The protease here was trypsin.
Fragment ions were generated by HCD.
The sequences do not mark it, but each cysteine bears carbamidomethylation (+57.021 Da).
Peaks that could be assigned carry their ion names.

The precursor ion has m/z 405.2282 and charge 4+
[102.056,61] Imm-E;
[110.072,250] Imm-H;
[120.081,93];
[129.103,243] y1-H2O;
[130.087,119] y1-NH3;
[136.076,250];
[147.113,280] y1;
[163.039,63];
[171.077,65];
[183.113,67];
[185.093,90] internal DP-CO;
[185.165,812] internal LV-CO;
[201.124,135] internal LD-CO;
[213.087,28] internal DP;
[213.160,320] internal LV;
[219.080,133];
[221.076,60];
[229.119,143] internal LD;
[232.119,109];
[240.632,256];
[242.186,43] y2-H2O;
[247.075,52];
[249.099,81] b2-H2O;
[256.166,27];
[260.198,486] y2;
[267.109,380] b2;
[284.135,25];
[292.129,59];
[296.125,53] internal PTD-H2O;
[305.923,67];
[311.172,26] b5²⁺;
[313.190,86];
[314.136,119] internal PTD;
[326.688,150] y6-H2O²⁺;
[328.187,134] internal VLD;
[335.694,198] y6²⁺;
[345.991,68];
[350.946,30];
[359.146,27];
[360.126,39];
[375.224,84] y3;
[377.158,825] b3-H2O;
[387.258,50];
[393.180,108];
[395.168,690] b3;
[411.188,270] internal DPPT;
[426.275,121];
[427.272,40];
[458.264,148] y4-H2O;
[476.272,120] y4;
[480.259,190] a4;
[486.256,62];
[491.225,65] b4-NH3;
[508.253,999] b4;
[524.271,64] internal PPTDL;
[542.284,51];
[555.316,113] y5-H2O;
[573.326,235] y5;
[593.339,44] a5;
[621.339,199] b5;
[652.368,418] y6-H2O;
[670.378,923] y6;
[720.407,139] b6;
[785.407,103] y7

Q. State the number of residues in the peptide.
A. The peptide is 14 residues long.

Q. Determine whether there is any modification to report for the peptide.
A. No reportable modification.

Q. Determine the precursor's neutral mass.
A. 1616.884 Da, which is the difference m/z − 1.00728 multiplied by 4.

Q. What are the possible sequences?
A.
1. HEQILVLDPPTDLK (confidence 99%)

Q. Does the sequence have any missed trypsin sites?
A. Missed cleavages: none.

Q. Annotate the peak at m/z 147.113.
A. The peak at m/z 147.113 comes from y1, that is, the last residue (K), charge 1+.

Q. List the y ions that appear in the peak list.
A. y1, y2, y3, y4, y5, y6 and y7.

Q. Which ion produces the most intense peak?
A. That's b4 at m/z 508.253, in other words the first 4 residues (HEQI), charge 1+.